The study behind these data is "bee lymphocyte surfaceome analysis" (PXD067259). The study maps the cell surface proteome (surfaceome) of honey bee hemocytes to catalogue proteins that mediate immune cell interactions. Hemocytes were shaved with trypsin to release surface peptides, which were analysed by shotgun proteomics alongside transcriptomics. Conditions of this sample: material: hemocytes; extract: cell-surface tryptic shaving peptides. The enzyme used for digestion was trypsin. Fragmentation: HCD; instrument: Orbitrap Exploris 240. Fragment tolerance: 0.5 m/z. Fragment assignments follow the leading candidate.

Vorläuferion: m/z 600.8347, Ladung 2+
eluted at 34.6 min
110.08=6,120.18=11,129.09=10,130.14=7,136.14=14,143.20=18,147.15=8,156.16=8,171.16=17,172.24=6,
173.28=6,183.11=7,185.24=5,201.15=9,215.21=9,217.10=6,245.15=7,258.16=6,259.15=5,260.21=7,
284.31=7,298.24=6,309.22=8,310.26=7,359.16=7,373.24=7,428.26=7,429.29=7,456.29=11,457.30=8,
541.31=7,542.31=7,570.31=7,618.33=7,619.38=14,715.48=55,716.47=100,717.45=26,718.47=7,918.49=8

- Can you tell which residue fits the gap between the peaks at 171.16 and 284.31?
  The gap equals 113.15 and corresponds to leucine or isoleucine (L/I), which has a residue mass of 113.08.

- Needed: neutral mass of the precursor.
  Taking the proton mass 1.00728 off the m/z and then multiplying by 2 gives 1199.655 Da.

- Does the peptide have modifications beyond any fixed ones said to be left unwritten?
  No modification to report.

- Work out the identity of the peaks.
  147.15 y1; 260.21 y2; 618.33 y5; 715.48 y6; 171.16 b2; 284.31 b3; 129.09 y1-H2O; 143.20 a2; 120.18 imm(F)

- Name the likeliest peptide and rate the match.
    LGISDPPNFIK (prob. 99%)